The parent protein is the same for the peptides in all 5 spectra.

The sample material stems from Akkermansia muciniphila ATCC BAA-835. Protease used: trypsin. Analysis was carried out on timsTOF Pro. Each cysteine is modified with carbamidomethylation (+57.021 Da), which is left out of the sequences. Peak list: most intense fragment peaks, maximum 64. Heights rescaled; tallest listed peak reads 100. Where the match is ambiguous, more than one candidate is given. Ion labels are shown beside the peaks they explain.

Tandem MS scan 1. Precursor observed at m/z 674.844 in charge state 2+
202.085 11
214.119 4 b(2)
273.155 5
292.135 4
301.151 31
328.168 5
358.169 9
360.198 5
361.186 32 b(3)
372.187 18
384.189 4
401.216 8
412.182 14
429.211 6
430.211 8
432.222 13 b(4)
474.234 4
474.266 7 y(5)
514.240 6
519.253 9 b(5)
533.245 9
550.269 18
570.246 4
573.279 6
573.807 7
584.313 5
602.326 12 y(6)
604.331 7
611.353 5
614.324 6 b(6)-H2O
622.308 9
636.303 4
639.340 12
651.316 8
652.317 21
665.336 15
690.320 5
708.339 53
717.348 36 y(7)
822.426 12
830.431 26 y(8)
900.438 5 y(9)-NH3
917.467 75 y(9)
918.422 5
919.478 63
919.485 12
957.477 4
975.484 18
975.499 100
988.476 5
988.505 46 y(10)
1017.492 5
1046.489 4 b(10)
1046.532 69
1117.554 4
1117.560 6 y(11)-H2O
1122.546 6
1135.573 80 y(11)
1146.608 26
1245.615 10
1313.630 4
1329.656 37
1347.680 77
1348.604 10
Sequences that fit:
1. NVFASIDQNGVGK: almost certain

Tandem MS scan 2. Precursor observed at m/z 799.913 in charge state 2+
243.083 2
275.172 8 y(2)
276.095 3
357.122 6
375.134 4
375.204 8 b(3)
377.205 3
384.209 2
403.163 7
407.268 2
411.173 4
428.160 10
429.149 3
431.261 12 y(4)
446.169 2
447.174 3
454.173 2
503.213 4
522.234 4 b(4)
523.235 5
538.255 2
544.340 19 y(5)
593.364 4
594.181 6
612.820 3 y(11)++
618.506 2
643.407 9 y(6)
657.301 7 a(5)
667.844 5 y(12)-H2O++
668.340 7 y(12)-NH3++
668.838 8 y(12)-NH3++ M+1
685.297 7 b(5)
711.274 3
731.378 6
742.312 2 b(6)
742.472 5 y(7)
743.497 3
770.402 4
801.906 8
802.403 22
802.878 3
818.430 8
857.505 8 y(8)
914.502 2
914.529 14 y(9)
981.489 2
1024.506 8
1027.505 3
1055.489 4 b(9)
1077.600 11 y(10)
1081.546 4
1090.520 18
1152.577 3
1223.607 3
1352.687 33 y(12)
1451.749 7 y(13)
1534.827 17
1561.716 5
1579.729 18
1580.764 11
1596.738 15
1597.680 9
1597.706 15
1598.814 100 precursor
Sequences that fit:
1. FVQM[Oxidation]YGDVVLGVQK: almost certain

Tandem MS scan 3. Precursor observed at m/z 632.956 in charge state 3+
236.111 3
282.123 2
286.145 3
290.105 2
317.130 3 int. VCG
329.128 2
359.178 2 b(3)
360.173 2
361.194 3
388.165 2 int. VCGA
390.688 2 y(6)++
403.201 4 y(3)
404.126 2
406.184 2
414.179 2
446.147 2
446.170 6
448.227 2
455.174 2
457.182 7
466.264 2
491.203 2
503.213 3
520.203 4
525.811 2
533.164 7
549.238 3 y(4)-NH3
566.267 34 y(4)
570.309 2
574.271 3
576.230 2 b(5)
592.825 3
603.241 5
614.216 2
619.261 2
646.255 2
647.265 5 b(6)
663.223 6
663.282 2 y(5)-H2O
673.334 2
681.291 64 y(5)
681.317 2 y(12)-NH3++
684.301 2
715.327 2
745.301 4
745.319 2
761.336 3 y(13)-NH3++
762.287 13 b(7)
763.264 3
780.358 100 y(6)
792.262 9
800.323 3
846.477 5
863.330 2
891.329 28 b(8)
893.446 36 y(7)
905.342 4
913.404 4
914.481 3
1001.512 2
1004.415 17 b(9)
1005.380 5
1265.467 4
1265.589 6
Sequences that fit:
1. VCVCGADEIIVDYNNR: almost certain

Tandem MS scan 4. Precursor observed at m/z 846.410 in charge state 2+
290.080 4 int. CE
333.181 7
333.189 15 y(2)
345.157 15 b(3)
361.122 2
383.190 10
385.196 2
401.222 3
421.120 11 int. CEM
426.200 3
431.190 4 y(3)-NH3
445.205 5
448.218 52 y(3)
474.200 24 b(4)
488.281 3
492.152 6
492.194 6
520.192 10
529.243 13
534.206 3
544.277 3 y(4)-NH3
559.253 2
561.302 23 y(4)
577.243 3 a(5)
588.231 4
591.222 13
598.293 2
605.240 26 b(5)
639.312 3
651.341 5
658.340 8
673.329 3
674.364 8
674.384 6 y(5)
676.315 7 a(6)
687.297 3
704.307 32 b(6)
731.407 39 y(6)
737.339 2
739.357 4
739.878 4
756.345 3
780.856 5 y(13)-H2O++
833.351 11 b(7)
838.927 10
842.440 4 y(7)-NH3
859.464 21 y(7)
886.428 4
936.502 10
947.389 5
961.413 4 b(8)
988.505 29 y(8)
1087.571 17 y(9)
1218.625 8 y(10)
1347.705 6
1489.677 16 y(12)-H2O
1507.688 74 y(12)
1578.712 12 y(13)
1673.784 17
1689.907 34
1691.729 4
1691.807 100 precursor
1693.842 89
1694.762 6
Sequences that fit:
1. IACEMVEQGLIDWK: almost certain

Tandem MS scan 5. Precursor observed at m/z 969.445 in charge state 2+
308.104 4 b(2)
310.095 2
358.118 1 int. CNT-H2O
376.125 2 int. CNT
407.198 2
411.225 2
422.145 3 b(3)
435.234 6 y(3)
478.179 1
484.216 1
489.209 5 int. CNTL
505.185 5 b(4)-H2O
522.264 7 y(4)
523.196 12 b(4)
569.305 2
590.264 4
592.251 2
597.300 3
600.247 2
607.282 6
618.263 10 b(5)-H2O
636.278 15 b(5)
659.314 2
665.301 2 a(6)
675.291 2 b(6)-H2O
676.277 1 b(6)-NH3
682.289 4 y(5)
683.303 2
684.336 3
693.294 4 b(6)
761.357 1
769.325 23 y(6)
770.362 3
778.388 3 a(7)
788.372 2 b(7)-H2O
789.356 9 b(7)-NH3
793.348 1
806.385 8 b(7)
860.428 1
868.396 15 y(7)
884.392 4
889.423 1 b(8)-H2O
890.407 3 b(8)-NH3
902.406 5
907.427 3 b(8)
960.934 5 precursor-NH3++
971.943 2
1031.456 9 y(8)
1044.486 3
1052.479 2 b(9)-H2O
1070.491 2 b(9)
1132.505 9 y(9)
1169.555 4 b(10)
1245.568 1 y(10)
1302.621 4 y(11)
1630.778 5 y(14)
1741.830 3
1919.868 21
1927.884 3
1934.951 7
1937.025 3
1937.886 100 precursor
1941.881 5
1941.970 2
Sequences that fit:
1. FCNTLGLTYVSCSPYR: almost certain

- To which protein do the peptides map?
  Pyruvate, phosphate dikinase (Amuc_1974, B2UNS1).

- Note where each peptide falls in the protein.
  FVQMYGDVVLGVQK (152-165), IACEMVEQGLIDWK (373-386), VCVCGADEIIVDYNNR (490-505), NVFASIDQNGVGK (838-850), FCNTLGLTYVSCSPYR (883-898).

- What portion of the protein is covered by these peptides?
  They account for 73 of the protein's 914 residues (8%).